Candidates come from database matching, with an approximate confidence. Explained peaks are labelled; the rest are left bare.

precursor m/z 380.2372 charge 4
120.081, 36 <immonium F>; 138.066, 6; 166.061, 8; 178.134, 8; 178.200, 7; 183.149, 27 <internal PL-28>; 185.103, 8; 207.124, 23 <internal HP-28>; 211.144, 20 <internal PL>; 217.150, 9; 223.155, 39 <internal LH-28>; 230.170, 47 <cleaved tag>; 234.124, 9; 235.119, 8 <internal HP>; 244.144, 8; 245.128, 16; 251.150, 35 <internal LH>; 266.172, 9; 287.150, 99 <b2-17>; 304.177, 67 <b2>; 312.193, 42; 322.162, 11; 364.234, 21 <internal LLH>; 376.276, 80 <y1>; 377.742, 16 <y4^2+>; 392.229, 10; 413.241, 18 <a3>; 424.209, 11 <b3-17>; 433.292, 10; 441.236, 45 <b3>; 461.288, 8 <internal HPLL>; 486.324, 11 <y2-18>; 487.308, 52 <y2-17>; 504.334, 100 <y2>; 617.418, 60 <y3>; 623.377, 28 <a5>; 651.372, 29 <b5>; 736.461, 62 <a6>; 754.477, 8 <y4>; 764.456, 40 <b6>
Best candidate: FRHPLLHIQK(tmt)
Chance of being right: 99%
Elemental formula: C69[13C]4H117N20[15N]O14
Calculated mass: 1516.9193 Da
Error: +0.2 ppm
Matched intensity: 86%
Backbone bonds with an ion: 7 of 9
Stretches of unproven order: F1-R2, P4-L5

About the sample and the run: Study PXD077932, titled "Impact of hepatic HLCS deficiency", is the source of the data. The sample originates from Mus musculus. The sample: run type: fraction series; material: liver; genotype: Hlcs floxed; time: 24 h fasted; tmt mix: eGFP-injected control and iCre-injected Hlcs liver knockout; fraction: 10. Proteins were proteolysed with trypsin. MS2 spectra: HCD, acquired on Orbitrap Fusion Lumos.